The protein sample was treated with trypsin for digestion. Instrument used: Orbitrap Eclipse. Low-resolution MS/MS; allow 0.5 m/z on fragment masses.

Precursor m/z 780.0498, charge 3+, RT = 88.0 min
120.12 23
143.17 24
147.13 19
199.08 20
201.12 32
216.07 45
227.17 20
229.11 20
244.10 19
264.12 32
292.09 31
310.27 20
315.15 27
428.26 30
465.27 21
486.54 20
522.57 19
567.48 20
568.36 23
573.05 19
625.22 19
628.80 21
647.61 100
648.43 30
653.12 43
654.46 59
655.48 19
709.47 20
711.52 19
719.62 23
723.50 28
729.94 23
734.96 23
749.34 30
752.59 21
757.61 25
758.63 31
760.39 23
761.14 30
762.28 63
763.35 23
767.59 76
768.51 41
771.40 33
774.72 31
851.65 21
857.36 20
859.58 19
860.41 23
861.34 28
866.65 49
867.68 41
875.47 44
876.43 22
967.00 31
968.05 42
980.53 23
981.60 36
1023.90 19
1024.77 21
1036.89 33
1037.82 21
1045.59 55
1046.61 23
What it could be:
#1 AVPTGDM(+15.99)EDLPC(+57.02)GLVLSSIGYK (confidence 90%)
Mods: oxidation on M7 and carbamidomethylation on C12
Molecular formula: C101H164N24O35S2
Intensity explained: 28%
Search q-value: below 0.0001
Precursor neutral mass: 2337.128 Da
Order taken from the database: A1-L10, P11-L14, S18-G20
Assigned peaks:
a2: 143.17
y1: 147.13
y2: 310.27
y5: 567.48
y12^2+: 647.61
y6: 654.46
y6 isotope: 655.48
y14-H2O^2+: 752.59
y7: 767.59
y7 isotope: 768.51
y8: 866.65
b10: 1045.59
b10 isotope: 1046.61